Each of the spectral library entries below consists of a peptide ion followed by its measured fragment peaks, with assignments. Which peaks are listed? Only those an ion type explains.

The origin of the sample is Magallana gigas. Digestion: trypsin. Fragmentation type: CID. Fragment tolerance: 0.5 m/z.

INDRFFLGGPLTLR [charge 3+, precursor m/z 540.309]
[288.20, 5] (y2)
[300.34, 64] (y5(2+))
[328.91, 18] (y6(2+))
[357.34, 15] (y7(2+))
[389.21, 34] (y3)
[397.30, 12] (b6(2+))
[413.90, 16] (y8(2+))
[453.96, 29] (b7(2+))
[482.50, 13] (b8(2+))
[501.91, 15] (b9-H2O(2+))
[502.53, 17] (y4)
[510.99, 36] (b9(2+))
[599.49, 54] (y5)
[600.51, 16] (y5+i)
[656.52, 29] (y6)
[657.60, 8] (y6+i)
[696.76, 27] (y12(2+))
[713.48, 100] (y7)
[714.50, 28] (y7+i)
[753.76, 19] (y13(2+))
[793.45, 42] (b6)
[794.40, 16] (b6+i)
[826.70, 12] (y8)
[827.73, 4] (y8+i)
[906.45, 23] (b7)
[907.51, 14] (b7+i)
[963.54, 13] (b8)
[964.57, 6] (b8+i)
[1020.61, 24] (b9)
[1021.60, 10] (b9+i)
Conf.: firm, 99%

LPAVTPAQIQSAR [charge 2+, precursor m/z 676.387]
[282.19, 4] (b3)
[353.31, 8] (a4)
[381.25, 6] (b4)
[436.03, 6] (y8(2+))
[454.35, 4] (a5)
[461.36, 4] (y4)
[464.30, 9] (b5-H2O)
[465.42, 2] (b5-H2O+i)
[482.32, 13] (b5)
[483.46, 3] (b5+i)
[486.50, 7] (y9(2+))
[574.46, 5] (y5)
[620.09, 25] (y12(2+))
[667.38, 18] (parent-H2O(2+))
[702.50, 4] (y6)
[773.59, 3] (y7)
[778.43, 2] (b8)
[870.58, 100] (y8)
[871.57, 29] (y8+i)
[971.59, 63] (y9)
[972.61, 21] (y9+i)
[1070.65, 11] (y10)
[1071.67, 5] (y10+i)
[1141.68, 7] (y11)
[1142.76, 4] (y11+i)
Conf.: firm, 99%

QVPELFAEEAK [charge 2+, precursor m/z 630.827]
[228.18, 5] (b2)
[476.38, 2] (y4)
[517.39, 42] (y9(2+))
[547.34, 12] (y5)
[550.25, 4] (b5-NH3)
[621.89, 100] (parent-H2O(2+))
[694.36, 9] (y6)
[807.47, 3] (y7)
[1033.54, 47] (y9)
[1034.60, 1] (y9+i)
Conf.: firm, 99%

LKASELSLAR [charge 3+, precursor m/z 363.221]
[175.08, 23] (y1)
[223.75, 30] (y4(2+))
[242.17, 11] (b2)
[246.27, 38] (y2)
[265.31, 7] (b5(2+))
[280.34, 20] (y5(2+))
[312.76, 23] (b6-H2O(2+))
[321.76, 50] (b6(2+))
[342.26, 9] (y3-NH3)
[357.38, 42] (parent-H2O(3+))
[422.08, 12] (b8(2+))
[423.89, 7] (y8(2+))
[446.34, 100] (y4)
[447.47, 14] (y4+i)
[488.11, 8] (y9(2+))
[529.37, 18] (b5)
[530.45, 4] (b5+i)
[559.42, 11] (y5)
[642.39, 20] (b6)
[643.38, 10] (b6+i)
[729.45, 7] (b7)
Conf.: firm, 99%

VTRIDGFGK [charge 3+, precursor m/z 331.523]
[129.08, 7] (y1-H2O)
[147.14, 17] (y1)
[201.20, 3] (b2)
[293.27, 3] (b5(2+))
[322.10, 14] (b6(2+))
[396.96, 25] (y7(2+))
[408.30, 4] (y4)
[438.41, 10] (y8-H2O(2+))
[447.43, 100] (y8(2+))
[452.39, 40] (b4-H2O)
Conf.: firm, 99%

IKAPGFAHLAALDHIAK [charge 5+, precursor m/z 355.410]
[384.05, 19] (y7(2+))
[387.36, 25] (y11(3+))
[411.64, 100] (b8(2+))
[419.99, 10] (y8(2+))
[436.48, 35] (y12(3+))
[455.70, 23] (y13(3+))
Conf.: firm, 99%